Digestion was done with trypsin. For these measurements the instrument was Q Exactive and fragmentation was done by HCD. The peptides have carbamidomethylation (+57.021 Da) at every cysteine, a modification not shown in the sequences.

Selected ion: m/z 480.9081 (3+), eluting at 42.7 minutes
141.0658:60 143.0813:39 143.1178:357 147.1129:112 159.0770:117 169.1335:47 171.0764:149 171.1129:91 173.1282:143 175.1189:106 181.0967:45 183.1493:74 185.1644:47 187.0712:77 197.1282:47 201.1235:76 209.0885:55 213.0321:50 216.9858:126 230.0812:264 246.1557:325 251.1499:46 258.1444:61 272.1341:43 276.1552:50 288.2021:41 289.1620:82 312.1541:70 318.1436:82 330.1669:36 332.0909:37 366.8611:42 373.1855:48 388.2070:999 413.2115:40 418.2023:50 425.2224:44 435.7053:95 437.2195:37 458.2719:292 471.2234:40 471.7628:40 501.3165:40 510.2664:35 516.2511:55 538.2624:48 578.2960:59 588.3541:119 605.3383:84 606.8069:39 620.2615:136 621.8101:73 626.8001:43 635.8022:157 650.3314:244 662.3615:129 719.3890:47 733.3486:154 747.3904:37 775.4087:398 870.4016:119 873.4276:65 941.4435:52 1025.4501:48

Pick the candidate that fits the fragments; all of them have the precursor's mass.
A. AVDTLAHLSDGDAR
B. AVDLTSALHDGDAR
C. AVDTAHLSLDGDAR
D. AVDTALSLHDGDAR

The answer is A. Matched b and y ions by option: 13 for A, 9 for B, 8 for C and 9 for D.

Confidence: 99%
What each peak is:
143.1178 → a2
171.1129 → b2
175.1189 → y1
181.0967 → y3^2+
246.1557 → y2
258.1444 → a3
312.1541 → internal-DTL-H2O
330.1669 → internal-DTL
418.2023 → y4
435.7053 → y8^2+
471.2234 → y9^2+
578.2960 → y11^2+
620.2615 → y6
626.8001 → y12-H2O^2+
635.8022 → y12^2+
733.3486 → y7
870.4016 → y8
941.4435 → y9